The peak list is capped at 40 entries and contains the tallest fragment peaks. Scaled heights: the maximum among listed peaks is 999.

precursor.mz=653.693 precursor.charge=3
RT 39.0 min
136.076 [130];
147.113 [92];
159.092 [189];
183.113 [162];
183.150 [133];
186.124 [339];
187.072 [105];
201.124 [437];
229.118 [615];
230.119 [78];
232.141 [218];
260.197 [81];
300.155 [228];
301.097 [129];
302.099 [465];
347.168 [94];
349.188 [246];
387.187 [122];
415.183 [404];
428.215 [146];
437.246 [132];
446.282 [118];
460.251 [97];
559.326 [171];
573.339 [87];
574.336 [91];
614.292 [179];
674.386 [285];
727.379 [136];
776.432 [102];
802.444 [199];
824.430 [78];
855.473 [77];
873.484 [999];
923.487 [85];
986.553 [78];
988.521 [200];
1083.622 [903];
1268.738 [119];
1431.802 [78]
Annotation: y1 at 147.113; y2 at 260.197; y3 at 446.282; y4 at 574.336; y6 at 776.432; y7 at 873.484; y7(2+) at 437.246; y9 at 1083.622; y11 at 1268.738; y12 at 1431.802; y16(2+) at 923.487; b2 at 229.118; b3 at 300.155; b4 at 415.183; y7-18 at 855.473; a2 at 201.124; a4 at 387.187; GK internal at 186.124; DA internal at 187.072; DAD internal at 302.099; YGK internal at 349.188; PTTQ internal at 428.215; PTTQW internal at 614.292; PTTQWI internal at 727.379; immonium Y at 136.076; immonium W at 159.092
Putative peptide: IDADIYGKPIPTTQWIK
Probability: 0.99
PTMs: none
Calculated monoisotopic mass: 1958.0513 Da
Bond coverage: 13 of 16
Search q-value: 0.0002
Observed mass: 1958.057 Da
Probably mixed in: GTC[Carbamidomethyl]WQTIIDGR/2 at m/z 653.82, with y2 at 232.141; y3 at 347.168; y4 at 460.251; y5 at 573.339; y6 at 674.386; y7 at 802.444; y8 at 988.521

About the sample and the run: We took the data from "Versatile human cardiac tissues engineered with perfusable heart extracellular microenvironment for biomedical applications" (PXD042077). organism=Sus scrofa domesticus. Conditions of this sample: material: decellularized heart extracellular matrix hydrogel. The proteins had been digested by trypsin. Instrument: Q Exactive HF (fragmentation by HCD).